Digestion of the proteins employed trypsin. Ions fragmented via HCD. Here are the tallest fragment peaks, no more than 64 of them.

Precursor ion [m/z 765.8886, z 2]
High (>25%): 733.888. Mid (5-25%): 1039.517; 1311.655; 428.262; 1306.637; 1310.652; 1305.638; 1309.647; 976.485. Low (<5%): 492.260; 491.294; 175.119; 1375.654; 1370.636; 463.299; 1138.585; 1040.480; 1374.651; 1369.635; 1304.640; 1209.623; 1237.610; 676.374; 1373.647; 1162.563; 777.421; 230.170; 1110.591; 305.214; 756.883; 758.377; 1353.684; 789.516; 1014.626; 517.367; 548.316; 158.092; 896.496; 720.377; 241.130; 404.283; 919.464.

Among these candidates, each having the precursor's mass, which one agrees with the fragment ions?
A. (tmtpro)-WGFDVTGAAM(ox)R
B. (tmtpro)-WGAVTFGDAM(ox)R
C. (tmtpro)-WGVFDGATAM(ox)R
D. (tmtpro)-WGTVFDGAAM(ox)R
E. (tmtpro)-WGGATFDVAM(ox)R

Option E. b and y ions that find a matching peak: 6 for A, 6 for B, 6 for C, 6 for D and 10 for E.

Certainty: 0.99
Annotation: y1-NH3 = 158.092, y1 = 175.119, cleaved tag = 305.214, y4-CH4SO = 428.262, a1 = 463.299, b1 = 491.294, y4 = 492.260, b2 = 548.316, b4 = 676.374, p-CH4SO^2 = 733.888, p-H2O^2 = 756.883, b5 = 777.421, y9-CH4SO = 919.464, y10-CH4SO = 976.485, b7 = 1039.517, y10 = 1040.480, a8 = 1110.591, b8 = 1138.585, b9 = 1209.623